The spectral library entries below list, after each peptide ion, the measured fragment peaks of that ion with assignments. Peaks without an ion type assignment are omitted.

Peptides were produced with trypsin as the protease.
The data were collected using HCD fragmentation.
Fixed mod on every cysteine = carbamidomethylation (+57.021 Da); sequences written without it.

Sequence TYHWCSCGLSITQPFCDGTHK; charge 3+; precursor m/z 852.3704
230.114 9 int. TQ
266.162 5 y2-H2O
284.171 6 y2
302.171 4 int. SIT
324.144 4 int. HW
402.176 20 b3
442.240 18 y4
481.217 14 y8(2+)
536.239 10 y9-H2O(2+)
557.271 10 y5
583.235 5 b9(2+)
588.259 10 b4
617.741 6 b10-H2O(2+)
618.247 6 b10-H2O(2+)+i
626.746 11 b10(2+)
678.250 5 int. PFCDGT
717.298 12 y6
733.818 4 b12(2+)
734.325 5 b12(2+)+i
748.291 8 b5
835.319 5 b6
864.368 9 y7
943.412 12 y8-H2O
961.420 100 y8
977.325 4 b7-H2O
995.351 7 b7
1052.364 19 b8
1071.473 4 y9-H2O
1072.452 17 y9-NH3
1089.496 5 y9
1137.495 7 y19-NH3(2+)
1165.446 18 b9
1173.520 9 y10-NH3
1190.527 22 y10
1234.485 27 b10-H2O
1252.487 15 b10
1286.596 6 y11-NH3
1347.575 6 b11-H2O
1390.639 6 y12
Match probability: 99%

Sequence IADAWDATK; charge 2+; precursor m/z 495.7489
74.061 2 T immonium
84.081 5 K-NH3 immonium
86.097 100 L/I immonium
88.040 2 D immonium
129.102 5 y1-H2O
130.086 4 y1-NH3
147.113 6 y1
157.134 20 a2
159.077 2 int. AD-CO
159.092 6 W immonium
185.129 11 b2
187.072 2 int. AD
248.161 4 y2
300.155 3 b3
302.114 2 int. WD
319.198 6 y3
373.151 4 int. DAW
434.224 5 y4
444.186 1 int. ADAW
488.179 2 int. DAWD
620.304 4 y5
691.339 4 y6
806.368 11 y7
877.404 10 y8
Match probability: 99%

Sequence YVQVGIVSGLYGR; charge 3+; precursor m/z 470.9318
101.072 17 Q immonium
136.076 91 Y immonium
143.118 35 int. GI-CO
145.061 5 int. SG
158.093 12 y1-NH3
159.113 7 int. VS-CO
169.097 6 int. VS-H2O
171.113 15 int. GI
175.119 24 y1
187.108 6 int. VS
200.140 9 int. VQ-CO
215.114 10 y2-NH3
221.092 4 int. YG
228.135 19 int. VQ
232.141 20 y2
235.144 32 a2
258.146 9 int. SGL
263.140 11 b2
270.182 7 int. VGI
285.156 10 int. QVG
334.176 5 int. GLY
378.177 16 y3-NH3
391.196 21 b3
395.204 59 y3
398.243 5 int. QVGI
490.266 5 b4
508.289 19 y4
530.265 5 b5-NH3
547.288 19 b5
565.310 51 y5
632.378 4 a6
634.329 6 y6-H2O
652.342 100 y6
660.374 10 b6
751.410 16 y7
921.522 6 y9
Match probability: 99%

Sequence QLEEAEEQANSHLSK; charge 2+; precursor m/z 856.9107
129.103 25 y1-H2O
147.113 19 y1
201.088 16 int. EA
214.155 69 a2
224.140 28 b2-H2O
225.124 39 b2-NH3
234.145 46 y2
241.082 32 int. EE-H2O
242.150 41 b2
251.151 16 int. HL
258.109 18 int. EQ
259.092 51 int. EE
312.119 18 int. EEA-H2O
330.129 39 int. EEA
338.185 14 int. SHL
347.232 19 y3
353.183 25 b3-H2O
354.167 44 b3-NH3
371.193 32 b3
482.227 21 b4-H2O
483.211 32 b4-NH3
484.283 36 y4
500.239 25 b4
554.251 19 b5-NH3
571.319 35 y5
685.374 31 y6
756.396 45 y7
784.357 21 y14-NH3(2+)
847.903 78 precursor-H2O(2+)
848.405 100 precursor-NH3(2+)
867.430 21 y8-NH3
884.463 32 y8
1013.503 32 y9
1014.500 33 y9+i
1142.544 59 y10
1213.582 63 y11
1342.607 32 y12
1471.664 41 y13
Match probability: 99%

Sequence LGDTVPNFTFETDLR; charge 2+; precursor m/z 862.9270
120.081 8 F immonium
171.113 6 b2
173.129 5 int. TV-CO
175.120 10 y1
197.129 5 int. VP
201.124 7 int. TV
212.103 8 int. PN
217.083 5 int. DT
256.093 8 int. GDT-H2O
274.104 11 int. GDT
286.140 11 b3
288.203 25 y2
359.194 4 a4
369.178 20 b4-H2O
373.173 5 int. GDTV
387.186 10 b4
458.265 10 a5
468.247 7 b5-H2O
486.252 4 b5
504.276 4 y4
616.297 12 y5-NH3
620.303 5 y10(2+)
780.385 3 y6
797.379 4 y14-H2O(2+)
881.443 9 y7
928.429 5 b9-NH3
1028.515 5 y8
1092.556 3 b10
1142.543 6 y9
1239.603 100 y10
Match probability: 99%

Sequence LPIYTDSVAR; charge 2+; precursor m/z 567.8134
86.097 100 L/I immonium
136.076 20 Y immonium
158.093 3 y1-NH3
175.119 18 y1
183.150 59 a2
211.145 41 b2
324.229 4 b3
374.207 4 int. PIY
432.257 13 y4
511.270 14 y9(2+)
547.285 7 y5
648.332 23 y6
811.396 51 y7
924.478 21 y8
1021.531 7 y9
Match probability: 99%